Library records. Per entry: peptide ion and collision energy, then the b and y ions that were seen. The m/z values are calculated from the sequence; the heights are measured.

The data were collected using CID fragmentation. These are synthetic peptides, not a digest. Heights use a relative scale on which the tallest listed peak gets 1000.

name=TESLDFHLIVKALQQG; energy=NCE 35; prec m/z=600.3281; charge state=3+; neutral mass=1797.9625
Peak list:
204.10, 15 y2 / 231.10, 89 b2 / 318.13, 10 b3 / 332.16, 12 y3 / 372.22, 2 y7(2+) / 415.69, 7 b7(2+) / 431.21, 3 b4 / 445.24, 4 y4
472.23, 15 b8(2+) / 485.31, 3 y9(2+) / 516.28, 8 y5 / 528.77, 22 b9(2+) / 546.24, 34 b5 / 578.31, 5 b10(2+) / 627.37, 117 y11(2+) / 642.35, 3 b11(2+)
644.37, 18 y6 / 677.87, 5 b12(2+) / 684.89, 48 y12(2+) / 693.31, 1 b6 / 734.41, 28 b13(2+) / 741.43, 58 y13(2+) / 743.44, 38 y7 / 784.94, 1000 y14(2+)
798.44, 80 b14(2+) / 830.37, 5 b7 / 849.46, 22 y15(2+) / 856.53, 28 y8 / 862.47, 5 b15(2+) / 943.45, 4 b8 / 969.61, 10 y9 / 1056.54, 6 b9
1106.67, 1 y10 / 1155.60, 12 b10 / 1253.74, 1 y11 / 1283.70, 1 b11 / 1354.74, 1 b12
$$$$

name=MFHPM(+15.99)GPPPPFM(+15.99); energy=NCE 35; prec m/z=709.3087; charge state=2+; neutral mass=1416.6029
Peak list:
279.12, 50 b2 / 313.12, 38 y2 / 359.15, 7 b6(2+) / 407.67, 18 b7(2+) / 410.17, 164 y3 / 416.18, 129 b3 / 456.20, 82 b8(2+) / 504.73, 157 b9(2+)
507.23, 332 y4 / 513.23, 27 b4 / 553.25, 247 b10(2+) / 570.25, 147 y10(2+) / 604.28, 242 y5 / 626.79, 615 b11(2+) / 643.79, 65 y11(2+) / 660.26, 123 b5
701.33, 99 y6 / 717.28, 56 b6 / 758.35, 49 y7 / 814.34, 91 b7 / 905.39, 12 y8 / 911.39, 288 b8 / 1002.44, 136 y9 / 1008.44, 178 b9
1105.50, 37 b10 / 1139.50, 64 y10 / 1252.56, 1000 b11
$$$$

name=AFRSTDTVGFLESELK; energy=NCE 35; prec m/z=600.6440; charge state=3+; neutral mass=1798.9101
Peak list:
188.11, 2 b3(2+) / 195.12, 1 y3(2+) / 219.11, 7 b2 / 260.20, 112 y2 / 282.15, 7 b5(2+) / 303.16, 1 y5(2+) / 339.66, 10 b6(2+) / 359.70, 101 y6(2+)
375.21, 37 b3 / 389.24, 137 y3 / 390.19, 91 b7(2+) / 433.24, 275 y7(2+) / 439.72, 651 b8(2+) / 461.75, 466 y8(2+) / 462.25, 466 b4 / 468.23, 293 b9(2+)
476.27, 396 y4 / 541.77, 647 b10(2+) / 561.81, 51 y10(2+) / 563.29, 55 b5 / 605.31, 189 y5 / 619.32, 10 y11(2+) / 662.83, 498 b12(2+) / 669.84, 59 y12(2+)
678.32, 130 b6 / 706.35, 257 b13(2+) / 713.36, 33 y13(2+) / 718.40, 670 y6 / 770.87, 244 b14(2+) / 779.37, 277 b7 / 791.41, 40 y14(2+) / 827.41, 678 b15(2+)
865.47, 330 y7 / 878.44, 373 b8 / 922.49, 1000 y8 / 935.46, 191 b9 / 1021.56, 22 y9 / 1082.53, 84 b10 / 1122.60, 1 y10 / 1195.61, 4 b11
1324.65, 1 b12 / 1411.69, 1 b13
$$$$

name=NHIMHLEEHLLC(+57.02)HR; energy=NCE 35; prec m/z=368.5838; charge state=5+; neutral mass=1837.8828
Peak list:
156.59, 45 y2(2+) / 158.07, 18 y3(3+) / 175.12, 166 y1 / 183.10, 20 b3(2+) / 233.46, 117 y5(3+) / 236.61, 82 y3(2+) / 249.46, 58 b6(3+) / 252.11, 318 b2
279.15, 217 y6(3+) / 293.15, 374 y4(2+) / 312.18, 231 y2 / 322.16, 461 y7(3+) / 335.49, 23 b8(3+) / 349.69, 1000 y5(2+) / 365.18, 3 y8(3+) / 365.19, 3 b3
373.69, 46 b6(2+) / 381.18, 261 b9(3+) / 402.87, 876 y9(3+) / 418.87, 220 b10(3+) / 438.21, 453 b7(2+) / 448.56, 660 y10(3+) / 456.57, 188 b11(3+) / 472.21, 372 y3
482.74, 156 y7(2+) / 492.24, 279 y11(3+) / 496.23, 189 b4 / 502.73, 151 b8(2+) / 529.93, 25 y12(3+) / 547.26, 278 y8(2+) / 555.60, 24 b13(3+) / 571.26, 176 b9(2+)
575.62, 4 y13(3+) / 585.29, 146 y4 / 603.81, 115 y9(2+) / 627.81, 67 b10(2+) / 633.29, 64 b5 / 672.34, 14 y10(2+) / 684.35, 2 b11(2+) / 698.38, 34 y5
737.86, 3 y11(2+) / 746.38, 3 b6 / 835.44, 1 y6 / 875.42, 2 b7 / 1004.46, 7 b8
$$$$

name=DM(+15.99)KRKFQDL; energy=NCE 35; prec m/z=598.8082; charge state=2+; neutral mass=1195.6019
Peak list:
247.13, 13 y2 / 263.07, 22 b2 / 274.14, 1 b4(2+) / 338.18, 4 b5(2+) / 375.19, 35 y3 / 391.16, 28 b3 / 411.72, 5 b6(2+) / 467.78, 134 y7(2+)
475.75, 384 b7(2+) / 522.26, 47 y4 / 533.26, 1000 b8(2+) / 541.29, 990 y8(2+) / 547.27, 41 b4 / 650.35, 64 y5 / 675.36, 93 b5 / 806.45, 63 y6
822.43, 76 b6 / 934.55, 39 y7 / 950.49, 10 b7 / 1065.51, 1 b8
$$$$

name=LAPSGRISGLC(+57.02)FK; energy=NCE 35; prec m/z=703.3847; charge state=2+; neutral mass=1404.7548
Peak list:
282.18, 1 b3 / 291.67, 1 b6(2+) / 294.18, 26 y2 / 348.21, 1 b7(2+) / 356.18, 2 y6(2+) / 369.21, 1 b4 / 412.72, 2 y7(2+) / 420.24, 4 b9(2+)
426.23, 3 b5 / 454.21, 46 y3 / 476.78, 1 b10(2+) / 519.28, 12 y9(2+) / 556.80, 8 b11(2+) / 562.80, 5 y10(2+) / 567.30, 10 y4 / 582.34, 18 b6
611.32, 1000 y11(2+) / 624.32, 27 y5 / 630.33, 9 b12(2+) / 646.84, 129 y12(2+) / 695.42, 21 b7 / 711.35, 15 y6 / 782.45, 17 b8 / 824.43, 14 y7
839.47, 13 b9 / 952.56, 58 b10 / 980.53, 4 y8 / 1037.56, 13 y9 / 1112.59, 38 b11 / 1124.59, 13 y10 / 1221.64, 60 y11 / 1259.66, 32 b12
1292.68, 1 y12
$$$$